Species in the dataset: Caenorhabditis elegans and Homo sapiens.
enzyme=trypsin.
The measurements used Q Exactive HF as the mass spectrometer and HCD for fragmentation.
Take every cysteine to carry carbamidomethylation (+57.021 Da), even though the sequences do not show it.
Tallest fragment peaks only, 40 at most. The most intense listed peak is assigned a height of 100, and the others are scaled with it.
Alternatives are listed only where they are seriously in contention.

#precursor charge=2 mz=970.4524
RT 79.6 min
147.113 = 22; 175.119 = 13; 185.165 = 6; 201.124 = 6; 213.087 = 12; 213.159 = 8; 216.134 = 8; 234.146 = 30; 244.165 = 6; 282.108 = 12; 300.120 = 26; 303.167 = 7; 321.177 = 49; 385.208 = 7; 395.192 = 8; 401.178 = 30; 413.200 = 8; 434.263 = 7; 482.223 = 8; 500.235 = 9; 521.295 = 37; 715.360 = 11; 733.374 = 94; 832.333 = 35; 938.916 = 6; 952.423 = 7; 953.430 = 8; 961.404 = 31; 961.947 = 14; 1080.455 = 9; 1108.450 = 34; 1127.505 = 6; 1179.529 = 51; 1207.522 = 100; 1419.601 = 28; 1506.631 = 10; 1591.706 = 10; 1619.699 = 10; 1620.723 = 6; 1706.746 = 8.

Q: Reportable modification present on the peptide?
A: No modifications to list.

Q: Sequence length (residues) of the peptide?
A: A total of 17 residues.

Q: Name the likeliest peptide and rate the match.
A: REDSQTDEFVPDSLSSK
Conf.: 99%

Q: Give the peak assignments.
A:
147.113 → y1
201.124 → internal-SL
213.087 → internal-PD
216.134 → y2-H2O
234.146 → y2
282.108 → internal-PDS-H2O
300.120 → internal-PDS
303.167 → y3-H2O
321.177 → y3
401.178 → b3
413.200 → internal-PDSL
434.263 → y4
500.235 → internal-PDSLS
521.295 → y5
715.360 → y7-H2O
733.374 → y7
832.333 → b7
961.947 → parent-NH3²⁺
1080.455 → a9
1108.450 → b9
1179.529 → a10
1207.522 → b10
1419.601 → b12
1506.631 → b13
1619.699 → b14
1706.746 → b15

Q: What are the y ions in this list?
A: y1, y2, y3, y4, y5 and y7.

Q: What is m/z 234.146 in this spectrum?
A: It is y2 at m/z 234.146: the last 2 residues (SK), charge 1+.